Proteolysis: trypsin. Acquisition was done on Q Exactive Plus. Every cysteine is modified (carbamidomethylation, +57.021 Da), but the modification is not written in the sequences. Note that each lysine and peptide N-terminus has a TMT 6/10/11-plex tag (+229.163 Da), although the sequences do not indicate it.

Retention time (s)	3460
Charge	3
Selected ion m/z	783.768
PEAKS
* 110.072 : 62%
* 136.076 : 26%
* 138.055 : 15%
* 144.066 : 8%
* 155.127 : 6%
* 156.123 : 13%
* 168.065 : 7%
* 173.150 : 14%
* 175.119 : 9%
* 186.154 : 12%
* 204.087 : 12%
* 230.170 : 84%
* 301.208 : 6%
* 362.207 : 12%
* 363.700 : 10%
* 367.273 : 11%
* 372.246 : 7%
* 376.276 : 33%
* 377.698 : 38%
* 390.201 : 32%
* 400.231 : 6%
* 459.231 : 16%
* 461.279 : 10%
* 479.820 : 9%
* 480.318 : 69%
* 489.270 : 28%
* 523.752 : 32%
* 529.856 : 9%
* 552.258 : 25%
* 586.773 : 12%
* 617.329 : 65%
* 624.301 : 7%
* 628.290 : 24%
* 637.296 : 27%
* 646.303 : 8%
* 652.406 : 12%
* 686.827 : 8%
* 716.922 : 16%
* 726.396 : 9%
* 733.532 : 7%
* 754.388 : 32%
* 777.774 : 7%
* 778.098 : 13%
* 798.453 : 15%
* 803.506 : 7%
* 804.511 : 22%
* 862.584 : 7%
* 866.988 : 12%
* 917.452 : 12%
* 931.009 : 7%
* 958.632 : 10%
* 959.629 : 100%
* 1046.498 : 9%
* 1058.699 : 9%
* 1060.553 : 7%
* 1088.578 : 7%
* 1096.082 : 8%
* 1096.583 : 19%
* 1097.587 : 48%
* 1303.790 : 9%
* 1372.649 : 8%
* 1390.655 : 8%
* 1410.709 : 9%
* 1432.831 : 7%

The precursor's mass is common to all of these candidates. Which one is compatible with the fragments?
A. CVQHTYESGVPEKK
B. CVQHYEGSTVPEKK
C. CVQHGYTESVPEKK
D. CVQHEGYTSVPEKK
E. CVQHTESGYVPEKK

It's B: CVQHYEGSTVPEKK.

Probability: 0.99
What each peak is:
| m/z | ion |
|---|---|
| 959.629 | y4+ |
| 230.170 | intact tag |
| 480.318 | y4++ |
| 617.329 | b3+ |
| 110.072 | imm. H |
| 377.698 | b4++ |
| 376.276 | y1+ |
| 754.388 | b4+ |
| 523.752 | b6++ |
| 390.201 | b1+ |
| 489.270 | b2+ |
| 637.296 | b9-H2O++ |
| 136.076 | imm. Y |
| 552.258 | b7++ |
| 716.922 | y9++ |
| 459.231 | b5++ |
| 798.453 | y10++ |
| 778.098 | parent-NH3+++ |
| 866.988 | y11++ |
| 917.452 | b5+ |
| 362.207 | a1+ |
| 652.406 | y8++ |
| 586.773 | b8-H2O++ |
| 367.273 | y2++ |
| 461.279 | a2+ |
| 1046.498 | b6+ |
| 1058.699 | y5+ |
| 529.856 | y5++ |
| 1303.790 | y8+ |
| 726.396 | a4+ |
| 1390.655 | b10+ |
| 646.303 | b9++ |
| 1372.649 | b10-H2O+ |
| 686.827 | b10-H2O++ |
| 777.774 | parent-H2O+++ |
| 733.532 | y2+ |
| 862.584 | y3+ |
| 931.009 | y12++ |
| 1432.831 | y9+ |